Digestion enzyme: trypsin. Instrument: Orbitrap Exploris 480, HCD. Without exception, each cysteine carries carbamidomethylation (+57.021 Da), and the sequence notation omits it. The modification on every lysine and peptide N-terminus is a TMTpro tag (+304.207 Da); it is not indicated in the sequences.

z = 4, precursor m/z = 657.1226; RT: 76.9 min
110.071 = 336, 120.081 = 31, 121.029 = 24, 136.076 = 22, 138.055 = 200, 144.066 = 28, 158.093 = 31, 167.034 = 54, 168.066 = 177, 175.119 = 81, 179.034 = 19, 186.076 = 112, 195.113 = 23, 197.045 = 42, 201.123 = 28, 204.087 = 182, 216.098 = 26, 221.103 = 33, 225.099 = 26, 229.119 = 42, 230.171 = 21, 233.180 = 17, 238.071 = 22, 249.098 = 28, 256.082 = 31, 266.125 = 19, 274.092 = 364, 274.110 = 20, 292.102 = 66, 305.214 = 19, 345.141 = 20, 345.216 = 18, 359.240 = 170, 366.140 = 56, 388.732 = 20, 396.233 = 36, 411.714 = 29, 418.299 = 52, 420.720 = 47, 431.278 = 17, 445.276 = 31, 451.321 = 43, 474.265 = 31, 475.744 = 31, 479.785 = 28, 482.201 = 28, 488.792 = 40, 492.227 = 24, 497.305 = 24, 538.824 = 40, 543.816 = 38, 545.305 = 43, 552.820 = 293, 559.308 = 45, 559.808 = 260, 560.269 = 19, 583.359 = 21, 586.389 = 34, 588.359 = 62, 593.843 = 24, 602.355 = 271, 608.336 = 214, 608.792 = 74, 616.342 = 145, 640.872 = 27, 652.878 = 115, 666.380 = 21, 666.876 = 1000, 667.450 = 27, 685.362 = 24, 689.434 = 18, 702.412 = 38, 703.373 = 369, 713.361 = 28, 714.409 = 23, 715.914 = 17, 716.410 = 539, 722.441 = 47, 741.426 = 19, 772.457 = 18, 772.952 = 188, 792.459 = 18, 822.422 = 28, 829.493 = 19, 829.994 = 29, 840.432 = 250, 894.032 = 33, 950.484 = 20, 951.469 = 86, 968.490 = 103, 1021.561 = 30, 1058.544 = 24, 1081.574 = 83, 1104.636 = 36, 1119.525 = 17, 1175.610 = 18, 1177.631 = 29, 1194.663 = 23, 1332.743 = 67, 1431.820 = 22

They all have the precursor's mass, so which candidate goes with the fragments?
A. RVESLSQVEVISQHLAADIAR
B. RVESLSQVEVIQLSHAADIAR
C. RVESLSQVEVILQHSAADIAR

(C)

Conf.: almost certain
Fragment assignments: {"y1": 175.119, "y3": 359.240, "y4": 474.265, "y5": 545.305, "y6": 616.342, "y7": 703.373, "y8": 840.432, "y8^2+": 420.720, "y9": 968.490, "y10": 1081.574, "y11": 1194.663, "b3": 689.434, "b3^2+": 345.216, "b4^2+": 388.732, "b5^2+": 445.276, "b6^2+": 488.792, "b7": 1104.636, "b7^2+": 552.820, "b8^2+": 602.355, "b9": 1332.743, "b9^2+": 666.876, "b10": 1431.820, "b10^2+": 716.410, "b11^2+": 772.952, "b12^2+": 829.493, "y1-NH3": 158.093, "y7-H2O": 685.362, "y8-H2O": 822.422, "y8-H2O^2+": 411.714, "y9-H2O": 950.484, "y9-NH3": 951.469, "y9-H2O^2+": 475.744, "y11-NH3": 1177.631, "b6-H2O^2+": 479.785, "b7-H2O^2+": 543.816, "b8-NH3^2+": 593.843, "internal SL": 201.123, "internal SQ": 216.098, "internal HS": 225.099, "internal VE": 229.119, "internal QH": 266.125, "internal SAAD": 345.141, "Imm-H": 110.071, "tag ion": 305.214, "b12^2+ isotope": 829.994}